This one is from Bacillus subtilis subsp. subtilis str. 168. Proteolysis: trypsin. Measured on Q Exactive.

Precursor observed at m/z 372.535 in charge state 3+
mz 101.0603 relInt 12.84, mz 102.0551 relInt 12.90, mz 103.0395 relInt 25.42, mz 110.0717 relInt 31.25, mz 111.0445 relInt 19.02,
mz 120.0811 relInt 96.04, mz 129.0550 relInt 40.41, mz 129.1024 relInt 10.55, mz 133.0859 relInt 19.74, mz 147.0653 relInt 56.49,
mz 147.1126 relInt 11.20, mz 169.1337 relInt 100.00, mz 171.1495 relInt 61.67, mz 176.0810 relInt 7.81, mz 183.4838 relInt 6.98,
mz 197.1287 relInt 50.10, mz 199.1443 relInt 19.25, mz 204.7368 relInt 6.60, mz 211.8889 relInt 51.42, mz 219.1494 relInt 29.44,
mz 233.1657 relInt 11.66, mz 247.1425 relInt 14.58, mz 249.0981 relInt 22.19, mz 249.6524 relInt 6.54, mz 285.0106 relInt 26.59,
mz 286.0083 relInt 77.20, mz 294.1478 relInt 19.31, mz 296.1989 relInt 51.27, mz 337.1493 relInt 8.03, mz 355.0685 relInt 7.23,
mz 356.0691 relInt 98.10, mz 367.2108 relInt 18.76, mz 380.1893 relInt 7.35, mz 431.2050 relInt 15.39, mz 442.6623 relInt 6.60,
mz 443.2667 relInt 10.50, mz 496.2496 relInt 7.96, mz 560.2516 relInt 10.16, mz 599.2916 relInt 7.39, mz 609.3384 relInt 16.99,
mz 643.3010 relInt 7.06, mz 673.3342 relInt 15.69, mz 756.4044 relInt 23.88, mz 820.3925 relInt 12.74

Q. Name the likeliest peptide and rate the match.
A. PVVFLEHM[+15.9949]K [99%]

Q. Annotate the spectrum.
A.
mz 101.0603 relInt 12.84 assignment unknown, mz 102.0551 relInt 12.90 assignment Imm-E, mz 103.0395 relInt 25.42 assignment unknown, mz 110.0717 relInt 31.25 assignment Imm-H, mz 111.0445 relInt 19.02 assignment unknown,
mz 120.0811 relInt 96.04 assignment Imm-F, mz 129.0550 relInt 40.41 assignment unknown, mz 129.1024 relInt 10.55 assignment y(1)-18, mz 133.0859 relInt 19.74 assignment unknown, mz 147.0653 relInt 56.49 assignment unknown,
mz 147.1126 relInt 11.20 assignment y(1), mz 169.1337 relInt 100.00 assignment a(2), mz 171.1495 relInt 61.67 assignment unknown, mz 176.0810 relInt 7.81 assignment unknown, mz 183.4838 relInt 6.98 assignment unknown,
mz 197.1287 relInt 50.10 assignment b(2), mz 199.1443 relInt 19.25 assignment unknown, mz 204.7368 relInt 6.60 assignment unknown, mz 211.8889 relInt 51.42 assignment unknown, mz 219.1494 relInt 29.44 assignment unknown,
mz 233.1657 relInt 11.66 assignment unknown, mz 247.1425 relInt 14.58 assignment unknown, mz 249.0981 relInt 22.19 assignment unknown, mz 249.6524 relInt 6.54 assignment unknown, mz 285.0106 relInt 26.59 assignment unknown,
mz 286.0083 relInt 77.20 assignment unknown, mz 294.1478 relInt 19.31 assignment y(2), mz 296.1989 relInt 51.27 assignment b(3), mz 337.1493 relInt 8.03 assignment unknown, mz 355.0685 relInt 7.23 assignment unknown,
mz 356.0691 relInt 98.10 assignment unknown, mz 367.2108 relInt 18.76 assignment y(3)-64, mz 380.1893 relInt 7.35 assignment unknown, mz 431.2050 relInt 15.39 assignment y(3), mz 442.6623 relInt 6.60 assignment unknown,
mz 443.2667 relInt 10.50 assignment b(4), mz 496.2496 relInt 7.96 assignment y(4)-64, mz 560.2516 relInt 10.16 assignment y(4), mz 599.2916 relInt 7.39 assignment unknown, mz 609.3384 relInt 16.99 assignment y(5)-64,
mz 643.3010 relInt 7.06 assignment unknown, mz 673.3342 relInt 15.69 assignment y(5), mz 756.4044 relInt 23.88 assignment y(6)-64, mz 820.3925 relInt 12.74 assignment y(6)